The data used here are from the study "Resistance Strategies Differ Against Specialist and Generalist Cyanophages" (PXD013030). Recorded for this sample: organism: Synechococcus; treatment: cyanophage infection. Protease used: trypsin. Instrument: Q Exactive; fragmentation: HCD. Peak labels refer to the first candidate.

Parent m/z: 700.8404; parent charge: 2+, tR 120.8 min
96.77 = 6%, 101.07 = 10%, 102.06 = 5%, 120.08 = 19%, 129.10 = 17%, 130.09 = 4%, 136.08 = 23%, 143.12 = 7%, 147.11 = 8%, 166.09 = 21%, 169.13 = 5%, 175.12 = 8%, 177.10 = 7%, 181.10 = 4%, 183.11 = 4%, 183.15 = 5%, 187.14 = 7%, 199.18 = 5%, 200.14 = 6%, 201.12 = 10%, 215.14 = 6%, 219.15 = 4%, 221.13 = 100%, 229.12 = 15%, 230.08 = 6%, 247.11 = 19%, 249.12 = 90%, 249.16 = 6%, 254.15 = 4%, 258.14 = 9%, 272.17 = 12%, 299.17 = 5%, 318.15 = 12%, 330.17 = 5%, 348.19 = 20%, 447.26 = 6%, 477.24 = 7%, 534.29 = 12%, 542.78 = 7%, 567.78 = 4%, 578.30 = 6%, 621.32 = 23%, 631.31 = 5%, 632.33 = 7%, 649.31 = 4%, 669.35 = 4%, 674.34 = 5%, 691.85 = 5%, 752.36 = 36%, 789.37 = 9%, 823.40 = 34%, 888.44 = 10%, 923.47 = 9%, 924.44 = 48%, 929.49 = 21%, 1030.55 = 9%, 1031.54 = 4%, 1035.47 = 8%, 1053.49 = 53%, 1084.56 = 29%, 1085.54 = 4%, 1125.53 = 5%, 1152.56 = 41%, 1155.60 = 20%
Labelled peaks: 102.06 (imm. E) | 120.08 (imm. F) | 129.10 (y1-H2O) | 130.09 (y1-NH3) | 147.11 (y1) | 201.12 (VE-CO internal) | 221.13 (a2) | 229.12 (VE internal) | 249.12 (b2) | 330.17 (VET internal) | 348.19 (b3) | 447.26 (y5) | 477.24 (b4) | 534.29 (y6) | 567.78 (y12-H2O^2) | 621.32 (y7) | 631.31 (b6-H2O) | 649.31 (b6) | 752.36 (y8) | 823.40 (y9) | 924.44 (y10) | 1035.47 (y11-H2O) | 1053.49 (y11) | 1152.56 (y12)
Best candidate: TFVETAMSSGGSVK
Match probability: 99%
Alternatives: nothing close
Modifications: none | Precursor error: +0.7 ppm | Intensity explained: 62% | Precursor neutral mass: 1399.666 Da | Order not shown by the fragments: T1-F2, G10-V13